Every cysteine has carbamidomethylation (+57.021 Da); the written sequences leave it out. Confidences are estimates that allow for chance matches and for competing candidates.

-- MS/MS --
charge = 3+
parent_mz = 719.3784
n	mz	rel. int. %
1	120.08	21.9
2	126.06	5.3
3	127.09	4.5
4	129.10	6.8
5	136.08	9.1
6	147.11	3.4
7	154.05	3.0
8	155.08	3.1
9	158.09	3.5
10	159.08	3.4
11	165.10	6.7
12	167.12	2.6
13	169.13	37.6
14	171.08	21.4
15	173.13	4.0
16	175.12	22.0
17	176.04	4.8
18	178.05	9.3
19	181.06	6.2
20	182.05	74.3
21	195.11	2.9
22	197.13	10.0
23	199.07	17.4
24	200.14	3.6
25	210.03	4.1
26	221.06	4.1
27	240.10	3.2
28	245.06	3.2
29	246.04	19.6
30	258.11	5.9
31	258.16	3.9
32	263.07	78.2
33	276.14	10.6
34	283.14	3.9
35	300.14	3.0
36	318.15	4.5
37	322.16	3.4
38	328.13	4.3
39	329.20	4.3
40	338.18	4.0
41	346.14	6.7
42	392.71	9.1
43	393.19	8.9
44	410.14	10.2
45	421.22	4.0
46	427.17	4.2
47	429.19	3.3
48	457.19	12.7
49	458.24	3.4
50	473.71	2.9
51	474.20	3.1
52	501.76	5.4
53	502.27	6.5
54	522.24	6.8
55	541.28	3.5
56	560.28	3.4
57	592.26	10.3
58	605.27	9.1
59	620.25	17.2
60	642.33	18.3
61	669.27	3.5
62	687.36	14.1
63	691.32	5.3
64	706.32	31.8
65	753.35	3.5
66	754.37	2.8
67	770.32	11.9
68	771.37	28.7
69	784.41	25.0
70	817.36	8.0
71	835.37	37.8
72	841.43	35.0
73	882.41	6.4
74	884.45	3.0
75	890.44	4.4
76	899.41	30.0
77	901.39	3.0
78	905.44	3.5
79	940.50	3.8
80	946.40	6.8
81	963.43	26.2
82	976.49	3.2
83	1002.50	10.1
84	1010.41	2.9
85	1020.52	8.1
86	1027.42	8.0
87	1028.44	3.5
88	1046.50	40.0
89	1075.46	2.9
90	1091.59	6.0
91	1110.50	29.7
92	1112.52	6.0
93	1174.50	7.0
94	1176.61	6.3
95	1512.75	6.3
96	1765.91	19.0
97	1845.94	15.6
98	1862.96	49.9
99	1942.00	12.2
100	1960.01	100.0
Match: PVPPPRPESTGTVGPGQAQQR
Confidence in the match: firm
Elemental formula: C92H150N30O30; Theoretical neutral mass: 2155.1134 Da; Share of listed intensity explained: 31%; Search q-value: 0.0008; Protein match: Caskin-2 (CASKIN2, Q8WXE0); Organism: Homo sapiens; Order not shown by the fragments: P1-V2, P5-R6, P7-T12, G16-Q17, A18-Q20
Peak identities: 158.09 y1-NH3, 169.13 a2, 175.12 y1, 197.13 b2, 283.14 PGQ internal, 392.71 y7++, 421.22 y8++, 502.27 y4, 541.28 y11-NH3++, 687.36 y6, 784.41 y7, 841.43 y8, 940.50 y9, 1512.75 y15, 1765.91 y17, 1845.94 y18-NH3, 1862.96 y18, 1942.00 y19-H2O, 1960.01 y19

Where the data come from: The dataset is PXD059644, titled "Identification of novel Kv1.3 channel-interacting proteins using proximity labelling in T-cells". Species of origin: Homo sapiens. Sample details: strain: Jurkat clone E6-1; material: cells; medium: RPMI-1640 with 10% FBS. The proteins were cleaved with trypsin. Data were collected on Q Exactive. The peak lists were processed by MaxQuant, which moves fragments of known charge to their 1+ m/z.